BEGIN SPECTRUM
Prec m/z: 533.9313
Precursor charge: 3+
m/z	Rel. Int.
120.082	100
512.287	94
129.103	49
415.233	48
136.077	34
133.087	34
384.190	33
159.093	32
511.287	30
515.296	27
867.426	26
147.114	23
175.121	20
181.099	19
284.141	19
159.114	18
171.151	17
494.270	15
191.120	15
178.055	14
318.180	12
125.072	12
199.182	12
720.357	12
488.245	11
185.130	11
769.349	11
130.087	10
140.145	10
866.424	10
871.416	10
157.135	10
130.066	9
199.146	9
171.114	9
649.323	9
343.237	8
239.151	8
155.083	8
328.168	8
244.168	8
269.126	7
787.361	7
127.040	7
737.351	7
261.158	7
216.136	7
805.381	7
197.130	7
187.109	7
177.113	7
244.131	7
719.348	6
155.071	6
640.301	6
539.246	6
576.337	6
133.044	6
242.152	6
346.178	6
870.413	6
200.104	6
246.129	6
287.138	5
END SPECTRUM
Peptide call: EDSKPTFPWPPGNK, probability 0.90
Modified residues: none; Formula: C74H106N18O22; Intensity explained: 41%; Bonds covered: 6 of 13; Protein: FYN-binding protein 1 (FYB1, O15117); Position in protein: 123-136; Taxon: Homo sapiens; Precursor neutral mass: 1598.772 Da; Residues the ladder does not order: E1-F7, P8-W9
What each peak is:
mz,ion
120.08,imm. F
129.10,y1-H2O
130.09,y1-NH3
147.11,y1
159.09,imm. W
244.13,y2-NH3
261.16,y2
269.13,PGN internal
318.18,y3
328.17,PTF-H2O internal
346.18,PTF internal
415.23,y4
512.29,y5
539.25,b5-H2O
640.30,b6-H2O
805.38,b7

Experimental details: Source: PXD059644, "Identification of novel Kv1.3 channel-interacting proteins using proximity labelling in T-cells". Sample: Homo sapiens. Sample conditions: strain: Jurkat clone E6-1; material: cells; medium: RPMI-1640 with 10% FBS. Proteins were subjected to digestion with trypsin. Data acquired on Q Exactive. Fragments with a clear isotope pattern were recalculated as singly charged ions.